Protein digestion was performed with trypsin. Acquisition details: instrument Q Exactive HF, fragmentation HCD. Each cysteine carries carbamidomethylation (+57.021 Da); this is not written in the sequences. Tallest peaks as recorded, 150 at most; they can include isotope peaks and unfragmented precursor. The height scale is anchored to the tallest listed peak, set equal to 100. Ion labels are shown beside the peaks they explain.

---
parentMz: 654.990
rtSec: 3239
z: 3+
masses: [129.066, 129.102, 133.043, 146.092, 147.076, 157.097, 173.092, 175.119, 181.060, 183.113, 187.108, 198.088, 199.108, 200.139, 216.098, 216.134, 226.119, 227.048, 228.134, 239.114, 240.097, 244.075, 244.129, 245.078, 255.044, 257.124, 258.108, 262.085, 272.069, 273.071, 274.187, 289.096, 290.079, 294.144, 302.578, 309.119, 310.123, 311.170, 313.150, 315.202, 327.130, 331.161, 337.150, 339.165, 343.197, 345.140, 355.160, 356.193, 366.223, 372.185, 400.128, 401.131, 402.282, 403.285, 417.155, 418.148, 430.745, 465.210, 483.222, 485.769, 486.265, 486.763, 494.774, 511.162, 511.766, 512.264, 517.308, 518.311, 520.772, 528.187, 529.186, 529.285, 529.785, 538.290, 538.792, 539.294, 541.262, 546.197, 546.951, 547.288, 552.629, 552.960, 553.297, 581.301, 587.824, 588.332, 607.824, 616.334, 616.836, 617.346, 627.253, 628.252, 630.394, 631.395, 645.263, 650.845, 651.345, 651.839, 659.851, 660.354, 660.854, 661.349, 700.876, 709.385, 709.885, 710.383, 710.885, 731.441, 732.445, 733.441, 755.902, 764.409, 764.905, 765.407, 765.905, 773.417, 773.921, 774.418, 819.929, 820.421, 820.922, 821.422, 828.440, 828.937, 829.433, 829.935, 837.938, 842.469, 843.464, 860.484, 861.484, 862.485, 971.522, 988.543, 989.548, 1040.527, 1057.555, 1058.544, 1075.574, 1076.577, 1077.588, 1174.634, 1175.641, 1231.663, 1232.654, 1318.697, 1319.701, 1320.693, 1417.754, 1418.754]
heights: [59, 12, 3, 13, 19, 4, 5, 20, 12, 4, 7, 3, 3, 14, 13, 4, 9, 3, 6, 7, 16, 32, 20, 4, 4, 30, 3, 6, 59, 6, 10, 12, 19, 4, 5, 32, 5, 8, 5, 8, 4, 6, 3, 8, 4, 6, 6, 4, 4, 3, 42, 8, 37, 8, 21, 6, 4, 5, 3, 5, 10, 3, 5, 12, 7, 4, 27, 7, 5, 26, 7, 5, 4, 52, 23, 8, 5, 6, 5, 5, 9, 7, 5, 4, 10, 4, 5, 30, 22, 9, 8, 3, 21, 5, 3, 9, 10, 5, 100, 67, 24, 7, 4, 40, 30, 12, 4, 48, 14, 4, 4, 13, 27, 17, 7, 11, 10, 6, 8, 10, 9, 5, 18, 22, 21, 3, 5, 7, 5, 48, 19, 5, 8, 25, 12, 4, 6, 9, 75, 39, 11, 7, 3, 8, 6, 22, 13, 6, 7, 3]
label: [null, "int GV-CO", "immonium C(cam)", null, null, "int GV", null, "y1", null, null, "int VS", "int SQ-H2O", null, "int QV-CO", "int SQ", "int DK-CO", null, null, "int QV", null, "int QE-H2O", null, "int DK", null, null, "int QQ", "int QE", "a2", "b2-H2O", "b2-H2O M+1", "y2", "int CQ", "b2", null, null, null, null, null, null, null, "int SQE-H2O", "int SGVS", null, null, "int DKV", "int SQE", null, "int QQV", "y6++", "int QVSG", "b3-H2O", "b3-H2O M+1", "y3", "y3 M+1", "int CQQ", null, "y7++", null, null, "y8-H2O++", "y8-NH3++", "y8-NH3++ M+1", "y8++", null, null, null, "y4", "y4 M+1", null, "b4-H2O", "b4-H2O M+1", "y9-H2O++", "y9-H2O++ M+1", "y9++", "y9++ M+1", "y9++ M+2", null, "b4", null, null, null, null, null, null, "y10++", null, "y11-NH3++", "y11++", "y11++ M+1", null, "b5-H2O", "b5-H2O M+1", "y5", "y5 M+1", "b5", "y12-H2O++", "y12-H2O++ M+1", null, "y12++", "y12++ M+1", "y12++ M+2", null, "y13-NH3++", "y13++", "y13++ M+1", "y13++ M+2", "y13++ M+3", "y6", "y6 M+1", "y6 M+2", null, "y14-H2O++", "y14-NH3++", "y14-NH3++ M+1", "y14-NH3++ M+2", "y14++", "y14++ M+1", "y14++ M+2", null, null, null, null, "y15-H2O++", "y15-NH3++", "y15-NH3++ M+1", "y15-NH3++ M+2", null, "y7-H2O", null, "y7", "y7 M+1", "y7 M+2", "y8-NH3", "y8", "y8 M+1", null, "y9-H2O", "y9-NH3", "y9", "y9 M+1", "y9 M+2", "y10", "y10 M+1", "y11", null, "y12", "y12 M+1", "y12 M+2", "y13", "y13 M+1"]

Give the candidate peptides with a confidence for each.
ECQQVSGVSQETIDKVR
Conf.: confident

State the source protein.
Uncharacterized protein (GEV33_002021, A0A8J6HU37), residues 33 to 49; it is shared, with other genes numbering 2.

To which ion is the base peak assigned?
m/z 659.851 is identified as y12++, representing the last 12 residues (SGVSQETIDKVR), charge 2+.

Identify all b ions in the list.
b2, b4 and b5.

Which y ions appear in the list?
y1, y2, y3, y4, y5, y6, y7, y8, y9, y10, y11, y12, y13 and y14.